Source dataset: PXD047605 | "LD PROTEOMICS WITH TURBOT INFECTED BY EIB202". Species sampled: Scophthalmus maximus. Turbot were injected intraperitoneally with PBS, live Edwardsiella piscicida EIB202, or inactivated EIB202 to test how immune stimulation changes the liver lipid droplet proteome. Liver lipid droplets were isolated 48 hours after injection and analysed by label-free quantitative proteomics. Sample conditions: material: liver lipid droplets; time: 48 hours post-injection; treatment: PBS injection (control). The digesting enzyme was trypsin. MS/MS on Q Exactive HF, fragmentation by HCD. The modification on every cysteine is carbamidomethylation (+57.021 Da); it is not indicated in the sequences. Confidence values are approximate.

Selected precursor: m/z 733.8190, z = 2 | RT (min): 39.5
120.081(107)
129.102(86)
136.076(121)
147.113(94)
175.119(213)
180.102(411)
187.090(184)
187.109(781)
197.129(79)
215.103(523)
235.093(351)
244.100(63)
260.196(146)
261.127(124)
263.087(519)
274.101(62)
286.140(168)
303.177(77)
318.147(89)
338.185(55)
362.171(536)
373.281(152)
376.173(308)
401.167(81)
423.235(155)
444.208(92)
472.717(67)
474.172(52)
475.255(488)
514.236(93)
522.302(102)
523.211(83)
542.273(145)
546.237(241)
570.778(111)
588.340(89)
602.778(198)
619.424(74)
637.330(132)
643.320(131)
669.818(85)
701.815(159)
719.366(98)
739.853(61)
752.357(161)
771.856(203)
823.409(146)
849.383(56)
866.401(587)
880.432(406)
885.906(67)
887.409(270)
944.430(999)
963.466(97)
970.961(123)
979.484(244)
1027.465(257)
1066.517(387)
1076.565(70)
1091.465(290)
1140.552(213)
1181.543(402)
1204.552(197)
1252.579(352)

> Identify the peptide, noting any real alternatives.
MMLM[+15.9949]GPM[+15.9949]TGFYR (confidence 99%)

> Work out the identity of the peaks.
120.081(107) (imm(F))
129.102(86) (?)
136.076(121) (imm(Y))
147.113(94) (?)
175.119(213) (y1)
180.102(411) (?)
187.090(184) (?)
187.109(781) (?)
197.129(79) (?)
215.103(523) (?)
235.093(351) (a2)
244.100(63) (?)
260.196(146) (?)
261.127(124) (?)
263.087(519) (b2)
274.101(62) (?)
286.140(168) (?)
303.177(77) (?)
318.147(89) (int(LM[+15.9949]G))
338.185(55) (y2)
362.171(536) (?)
373.281(152) (?)
376.173(308) (b3)
401.167(81) (?)
423.235(155) (?)
444.208(92) (y7++)
472.717(67) (y8++)
474.172(52) (?)
475.255(488) (?)
514.236(93) (y9-CH4SO++)
522.302(102) (?)
523.211(83) (b4)
542.273(145) (y4)
546.237(241) (y9++)
570.778(111) (y10-CH4SO++)
588.340(89) (?)
602.778(198) (y10++)
619.424(74) (?)
637.330(132) (?)
643.320(131) (y5)
669.818(85) (?)
701.815(159) (parent-CH4SO++)
719.366(98) (?)
739.853(61) (?)
752.357(161) (?)
771.856(203) (?)
823.409(146) (y7-CH4SO)
849.383(56) (?)
866.401(587) (?)
880.432(406) (y8-CH4SO)
885.906(67) (?)
887.409(270) (y7)
944.430(999) (y8)
963.466(97) (?)
970.961(123) (?)
979.484(244) (?)
1027.465(257) (y9-CH4SO)
1066.517(387) (?)
1076.565(70) (?)
1091.465(290) (y9)
1140.552(213) (y10-CH4SO)
1181.543(402) (?)
1204.552(197) (y10)
1252.579(352) (?)
Probably co-isolated: DVADSLNDDVTFR, 2+, precursor 733.84. Ions: b2 215.10, b3 286.14, b4 401.17, y3 423.24, y4 522.30, y5 637.33, y6 752.36, y7 866.40, y8 979.48, y9 1066.52, y10 1181.54, y11 1252.58